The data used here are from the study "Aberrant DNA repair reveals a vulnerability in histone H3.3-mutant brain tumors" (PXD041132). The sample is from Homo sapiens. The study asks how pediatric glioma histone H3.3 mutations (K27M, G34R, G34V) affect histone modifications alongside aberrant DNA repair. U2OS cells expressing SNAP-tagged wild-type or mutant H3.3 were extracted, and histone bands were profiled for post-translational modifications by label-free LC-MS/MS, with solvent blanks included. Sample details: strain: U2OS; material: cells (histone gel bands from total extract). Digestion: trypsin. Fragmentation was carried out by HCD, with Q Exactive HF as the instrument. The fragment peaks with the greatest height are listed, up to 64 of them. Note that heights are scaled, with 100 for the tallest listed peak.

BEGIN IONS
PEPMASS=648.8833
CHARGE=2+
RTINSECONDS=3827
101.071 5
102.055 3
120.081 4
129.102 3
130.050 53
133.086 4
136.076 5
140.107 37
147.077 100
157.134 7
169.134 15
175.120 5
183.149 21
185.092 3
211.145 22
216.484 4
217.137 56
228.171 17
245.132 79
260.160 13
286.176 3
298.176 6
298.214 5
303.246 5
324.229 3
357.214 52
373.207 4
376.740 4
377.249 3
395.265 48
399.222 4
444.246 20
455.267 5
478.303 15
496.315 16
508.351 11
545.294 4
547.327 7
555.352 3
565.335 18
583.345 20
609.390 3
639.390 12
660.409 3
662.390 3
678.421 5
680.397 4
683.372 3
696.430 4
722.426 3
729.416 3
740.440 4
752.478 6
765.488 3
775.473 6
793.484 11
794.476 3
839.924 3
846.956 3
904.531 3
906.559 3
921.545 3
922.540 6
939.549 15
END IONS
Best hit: IMIPLK(prop)TSPLQ
Estimated confidence: probable
Theoretical neutral mass: 1295.7523 Da
Mass error: -0.2 ppm
Backbone bonds with an ion: 9 of 10
Protein: Protein NipSnap homolog 2 (NIPSNAP2, O75323)
Precursor neutral mass: 1295.752 Da
Peak identities: 101.071 immonium Q, 130.050 y1-NH3, 147.077 y1, 183.149 internal IP-CO, 185.092 internal SP, 211.145 internal IP, 217.137 a2, 245.132 b2, 260.160 y2, 286.176 internal K(prop)T, 298.176 internal SPL, 298.214 internal LK(prop), 324.229 internal IPL, 357.214 y3, 373.207 internal K(prop)TS, 376.740 b6²⁺, 395.265 internal PLK(prop), 399.222 internal TSPL, 444.246 y4, 455.267 b4, 496.315 internal PLK(prop)T, 508.351 internal IPLK(prop), 545.294 y5, 583.345 internal PLK(prop)TS, 680.397 internal PLK(prop)TSP, 729.416 y6, 752.478 b6, 921.545 y8-H2O, 922.540 b8-H2O, 939.549 y8